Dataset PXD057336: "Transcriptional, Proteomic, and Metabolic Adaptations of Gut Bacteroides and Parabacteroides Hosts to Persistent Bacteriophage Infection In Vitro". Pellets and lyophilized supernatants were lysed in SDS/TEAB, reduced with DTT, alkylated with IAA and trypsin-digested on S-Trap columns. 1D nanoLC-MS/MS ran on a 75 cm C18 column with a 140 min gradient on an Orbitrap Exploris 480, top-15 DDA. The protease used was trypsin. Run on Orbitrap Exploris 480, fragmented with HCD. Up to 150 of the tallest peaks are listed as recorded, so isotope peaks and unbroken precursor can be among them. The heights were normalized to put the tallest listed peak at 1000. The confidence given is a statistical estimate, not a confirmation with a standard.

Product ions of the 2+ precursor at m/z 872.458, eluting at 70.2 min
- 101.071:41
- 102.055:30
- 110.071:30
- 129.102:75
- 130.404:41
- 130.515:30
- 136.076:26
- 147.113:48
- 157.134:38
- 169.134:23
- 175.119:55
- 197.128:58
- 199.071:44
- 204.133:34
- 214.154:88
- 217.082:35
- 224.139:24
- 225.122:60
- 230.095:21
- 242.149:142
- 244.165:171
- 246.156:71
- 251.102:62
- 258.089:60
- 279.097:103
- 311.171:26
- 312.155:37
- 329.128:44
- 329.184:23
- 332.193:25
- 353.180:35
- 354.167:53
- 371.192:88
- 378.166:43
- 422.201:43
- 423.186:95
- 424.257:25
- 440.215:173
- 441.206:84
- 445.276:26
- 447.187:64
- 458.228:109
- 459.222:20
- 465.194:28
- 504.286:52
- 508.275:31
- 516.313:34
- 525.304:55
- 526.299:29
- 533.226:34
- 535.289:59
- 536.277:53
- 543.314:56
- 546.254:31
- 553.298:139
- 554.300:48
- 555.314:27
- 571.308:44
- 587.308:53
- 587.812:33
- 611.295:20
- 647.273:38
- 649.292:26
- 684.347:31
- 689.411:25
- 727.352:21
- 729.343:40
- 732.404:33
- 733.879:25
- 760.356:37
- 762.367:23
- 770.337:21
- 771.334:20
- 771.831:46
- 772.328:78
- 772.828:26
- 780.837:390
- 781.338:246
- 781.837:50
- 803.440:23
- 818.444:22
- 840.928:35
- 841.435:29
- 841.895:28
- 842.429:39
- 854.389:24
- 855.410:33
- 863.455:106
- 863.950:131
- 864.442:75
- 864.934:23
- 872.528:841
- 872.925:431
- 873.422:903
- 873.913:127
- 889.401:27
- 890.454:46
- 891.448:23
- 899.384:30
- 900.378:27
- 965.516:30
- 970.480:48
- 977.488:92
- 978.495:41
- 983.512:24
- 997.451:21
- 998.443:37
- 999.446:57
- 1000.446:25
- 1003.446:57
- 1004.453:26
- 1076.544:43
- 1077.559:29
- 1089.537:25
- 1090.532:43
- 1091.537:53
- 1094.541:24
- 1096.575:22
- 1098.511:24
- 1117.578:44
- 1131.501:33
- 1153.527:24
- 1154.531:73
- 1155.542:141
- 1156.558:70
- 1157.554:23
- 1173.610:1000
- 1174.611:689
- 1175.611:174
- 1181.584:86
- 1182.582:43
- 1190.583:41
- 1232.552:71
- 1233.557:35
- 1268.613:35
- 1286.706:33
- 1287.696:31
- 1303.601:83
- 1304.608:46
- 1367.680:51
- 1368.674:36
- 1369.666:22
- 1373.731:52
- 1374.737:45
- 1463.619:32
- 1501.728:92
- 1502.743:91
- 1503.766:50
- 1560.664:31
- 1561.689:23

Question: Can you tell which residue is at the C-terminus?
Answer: That is lysine (K).

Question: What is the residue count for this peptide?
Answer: 17 residues.

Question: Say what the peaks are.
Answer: 101.071 is a1, 102.055 is Imm-E, 129.102 is y1-H2O, 147.113 is y1, 169.134 is internal-PV-CO, 197.128 is internal-PV, 199.071 is internal-ES-H2O, 204.133 is y2, 214.154 is a2, 217.082 is internal-ES, 224.139 is b2-H2O, 225.122 is b2-NH3, 242.149 is b2, 332.193 is y3, 353.180 is b3-H2O, 354.167 is b3-NH3, 371.192 is b3, 440.215 is b4-H2O, 445.276 is y4, 458.228 is b4, 516.313 is y5, 543.314 is a5, 553.298 is b5-H2O, 554.300 is b5-H2O isotope, 571.308 is b5, 587.308 is y12(2+), 587.812 is y12(2+) isotope, 863.455 is parent-H2O(2+), 863.950 is parent-NH3(2+), 890.454 is y9, 977.488 is y10, 978.495 is y10 isotope, 1173.610 is y12, 1174.611 is y12 isotope, 1175.611 is y12 2nd isotope, 1373.731 is y14, 1374.737 is y14 isotope

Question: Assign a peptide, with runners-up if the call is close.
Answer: {"QLESIPVSSASEALQGK": "confident, 99%"}

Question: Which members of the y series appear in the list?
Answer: y1, y2, y3, y4, y5, y9, y10, y12 and y14.

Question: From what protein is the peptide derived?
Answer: TonB dependent receptor (BILFYP9_03306, A0A6N2WFB0, Bacteroides intestinalis), residues 134 to 150; it is shared, with other genes numbering 3.

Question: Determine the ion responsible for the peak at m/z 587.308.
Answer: The peak at m/z 587.308 is the ion y12(2+), which here means the last 12 residues (PVSSASEALQGK), charge 2+.